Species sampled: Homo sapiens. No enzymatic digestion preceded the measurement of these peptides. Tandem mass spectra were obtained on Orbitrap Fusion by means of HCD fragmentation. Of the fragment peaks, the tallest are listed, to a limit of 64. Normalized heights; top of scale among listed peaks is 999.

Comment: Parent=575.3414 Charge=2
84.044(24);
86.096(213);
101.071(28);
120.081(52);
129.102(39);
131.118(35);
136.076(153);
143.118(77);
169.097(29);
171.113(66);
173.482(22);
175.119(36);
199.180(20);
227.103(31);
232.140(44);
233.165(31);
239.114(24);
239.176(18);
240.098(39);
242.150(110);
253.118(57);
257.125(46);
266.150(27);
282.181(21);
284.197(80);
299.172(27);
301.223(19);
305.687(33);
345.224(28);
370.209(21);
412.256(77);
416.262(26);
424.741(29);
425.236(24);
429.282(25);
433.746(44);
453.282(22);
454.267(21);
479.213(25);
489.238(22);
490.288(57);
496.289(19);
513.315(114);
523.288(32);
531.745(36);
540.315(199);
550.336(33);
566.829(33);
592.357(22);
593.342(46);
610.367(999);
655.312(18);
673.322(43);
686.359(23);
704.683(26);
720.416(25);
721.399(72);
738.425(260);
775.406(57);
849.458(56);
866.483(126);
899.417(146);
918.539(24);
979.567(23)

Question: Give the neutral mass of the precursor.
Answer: Evaluating 2 × (m/z − 1.00728) gives 1148.668 Da.

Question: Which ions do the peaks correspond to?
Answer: Q-NH3 immonium at 84.044, L/I immonium at 86.096, Q immonium at 101.071, a2 at 143.118, internal PA at 169.097, b2 at 171.113, y1 at 175.119, y2 at 232.140, internal LQ at 242.150, internal QQ at 257.125, internal PPA at 266.150, internal PAL at 282.181, b3 at 284.197, y6^2 at 305.687, y3 at 345.224, internal LQQ at 370.209, b4 at 412.256, y4 at 416.262, y8-NH3^2 at 425.236, y8^2 at 433.746, y9^2 at 490.288, y5-NH3 at 496.289, y5 at 513.315, b5-NH3 at 523.288, b5 at 540.315, precursor-NH3^2 at 566.829, y6-NH3 at 593.342, y6 at 610.367, y7-NH3 at 721.399, y7 at 738.425, y8-NH3 at 849.458, y8 at 866.483, b9 at 918.539, y9 at 979.567

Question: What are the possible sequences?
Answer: GLLQQPPALGR
Estimated confidence: 99%
Apparently also in the isolation window: ILM[+15.9949]DPSPEYA, 2+, precursor 576.27. Ions: y2 at 253.118, y4 at 479.213, b4 at 489.238, b6 at 673.322, b8 at 899.417